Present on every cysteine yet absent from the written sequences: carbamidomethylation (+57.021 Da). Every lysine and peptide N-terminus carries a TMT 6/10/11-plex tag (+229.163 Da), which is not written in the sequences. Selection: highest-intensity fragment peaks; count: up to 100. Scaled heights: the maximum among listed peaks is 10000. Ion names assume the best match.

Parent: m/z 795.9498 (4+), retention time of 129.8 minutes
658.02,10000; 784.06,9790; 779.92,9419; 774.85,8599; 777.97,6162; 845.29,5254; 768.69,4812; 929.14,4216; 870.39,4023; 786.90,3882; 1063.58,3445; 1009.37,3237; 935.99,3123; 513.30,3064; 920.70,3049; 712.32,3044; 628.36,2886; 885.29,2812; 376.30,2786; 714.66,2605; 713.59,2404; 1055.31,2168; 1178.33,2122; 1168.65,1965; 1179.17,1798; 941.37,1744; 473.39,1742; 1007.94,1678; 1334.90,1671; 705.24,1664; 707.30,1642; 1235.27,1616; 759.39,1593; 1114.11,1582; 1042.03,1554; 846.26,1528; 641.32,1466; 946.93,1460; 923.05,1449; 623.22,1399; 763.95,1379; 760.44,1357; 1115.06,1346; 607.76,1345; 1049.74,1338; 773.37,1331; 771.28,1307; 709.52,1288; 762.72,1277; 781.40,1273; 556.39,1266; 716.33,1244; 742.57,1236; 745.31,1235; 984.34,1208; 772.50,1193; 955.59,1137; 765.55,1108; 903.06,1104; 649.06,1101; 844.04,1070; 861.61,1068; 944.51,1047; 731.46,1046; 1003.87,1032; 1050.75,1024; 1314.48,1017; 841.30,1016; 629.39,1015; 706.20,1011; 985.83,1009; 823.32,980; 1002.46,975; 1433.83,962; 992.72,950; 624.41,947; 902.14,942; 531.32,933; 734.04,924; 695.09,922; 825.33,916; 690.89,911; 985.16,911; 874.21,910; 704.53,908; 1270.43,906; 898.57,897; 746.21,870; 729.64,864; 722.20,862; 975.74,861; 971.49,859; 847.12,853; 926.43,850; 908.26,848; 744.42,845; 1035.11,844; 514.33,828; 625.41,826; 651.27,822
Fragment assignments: 376.30: y_1 | 513.30: y_2 | 641.32: y_3 | 712.32: y_4 | 825.33: y_5 | 920.70: y_12 2+ | 1035.11: y_14 2+ | 1063.58: y_15 2+ | 1168.65: y_17 2+ | 556.39: b_3 | 716.33: b_4 | 845.29: b_5 | 929.14: b_13 2+ | 1235.27: b_18 2+ | 1334.90: b_20 2+ | 935.99: b_21 3+ | 514.33: y_2 isotope | 846.26: b_5 isotope
Candidate: LVNCEPIGTQASKLEEQIAQHK (confidence 99%)
Modified residues: only the fixed ones | Elemental formula: C130[13C]12H237N34[15N]3O42S | Precursor mass error: +3.8 ppm | Matched intensity: 21% | Cleavages seen: 12 of 21 | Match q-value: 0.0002 | Protein match: Dystonin (DST, Q03001) | Protein positions: 5524-5545 | Taxon: Homo sapiens | Precursor neutral mass: 3179.770 Da

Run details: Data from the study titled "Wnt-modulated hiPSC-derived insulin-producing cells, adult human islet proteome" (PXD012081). Sample source (organism): Homo sapiens. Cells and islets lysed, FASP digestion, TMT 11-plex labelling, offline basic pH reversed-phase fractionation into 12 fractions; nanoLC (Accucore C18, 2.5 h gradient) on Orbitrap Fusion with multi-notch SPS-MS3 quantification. Recorded for this sample: run type: fraction series; material: hiPSC-derived pancreatic endocrine cells and adult pancreatic islets (mixed in TMT pool); extract: basic pH reversed-phase peptide fraction. Digestion was done with trypsin. The peptide ions were fragmented by CID; the mass spectrometer was Orbitrap Fusion. Expect fragment mass errors of up to 0.5 m/z.